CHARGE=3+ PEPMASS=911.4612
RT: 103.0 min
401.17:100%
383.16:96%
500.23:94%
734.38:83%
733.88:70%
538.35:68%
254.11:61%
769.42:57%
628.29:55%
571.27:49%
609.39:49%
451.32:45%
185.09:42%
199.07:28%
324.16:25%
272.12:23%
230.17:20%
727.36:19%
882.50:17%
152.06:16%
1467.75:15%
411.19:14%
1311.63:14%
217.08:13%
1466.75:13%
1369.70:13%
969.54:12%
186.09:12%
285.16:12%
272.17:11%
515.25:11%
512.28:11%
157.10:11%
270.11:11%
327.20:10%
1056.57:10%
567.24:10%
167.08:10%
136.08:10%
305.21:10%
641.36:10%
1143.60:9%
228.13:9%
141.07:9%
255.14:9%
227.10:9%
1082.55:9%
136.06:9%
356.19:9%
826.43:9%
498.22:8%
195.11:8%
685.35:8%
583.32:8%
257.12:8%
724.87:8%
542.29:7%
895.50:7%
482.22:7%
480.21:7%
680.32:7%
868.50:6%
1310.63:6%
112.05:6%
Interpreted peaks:
  451.32 y_1 +K[TMTpro]
  538.35 y_2 +S
  609.39 y_3 +A
  769.42 y_4 +C[Carbamidomethyl]
  882.50 y_5 +L
  969.54 y_6 +S
  1056.57 y_7 +S
  1143.60 y_8 +S
  1369.70 y_10 +PE
  685.35 y_10²⁺
  1466.75 y_11 +P
  733.88 y_11²⁺
  185.09 b_2 +[Acetyl]-AA
  272.12 b_3 +S
  401.17 b_4 +E
  500.23 b_5 +V
  571.27 b_6 +A
  628.29 b_7 +G
  727.36 b_8 +V
  826.43 b_9 +V
  1082.55 b_12 +ANA
  724.87 y_11-H2O²⁺
  167.08 b_2-H2O
  254.11 b_3-H2O
  383.16 b_4-H2O
  482.22 b_5-H2O
  157.10 a_2
  186.09 internal AN
  195.11 internal PP
  199.07 internal SE-H2O
  217.08 internal SE
  227.10 internal PE
  228.13 internal VAG
  257.12 internal ANA
  285.16 internal VAN
  324.16 internal PPE
  327.20 internal VAGV
  356.19 internal VANA
  411.19 internal SPPE
  498.22 internal PPESS
  305.21 tag ion
  734.38 y_11²⁺ 13C
  1467.75 y_11 13C
First choice: [Acetyl]-AASEVAGVVANAPSPPESSSLC[Carbamidomethyl]ASK[TMTpro], probability 99%
Molecular formula: C109[13C]7H191N29[15N]2O42S; Calculated monoisotopic mass: 2731.3659 Da; Mass error: -1.5 ppm; Share of listed intensity explained: 86%; Backbone bonds with an ion: 19 of 24; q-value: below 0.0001; Source protein: RING finger protein 214 (RNF214, Q8ND24); Position in protein: 2-26; Precursor neutral mass: 2731.362 Da

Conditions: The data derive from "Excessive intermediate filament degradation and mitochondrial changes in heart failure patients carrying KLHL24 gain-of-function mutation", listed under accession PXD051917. Taxon: Homo sapiens. The proteins underwent trypsin digestion. The fragmentation method was HCD, and the measurements were made on Orbitrap Exploris 480.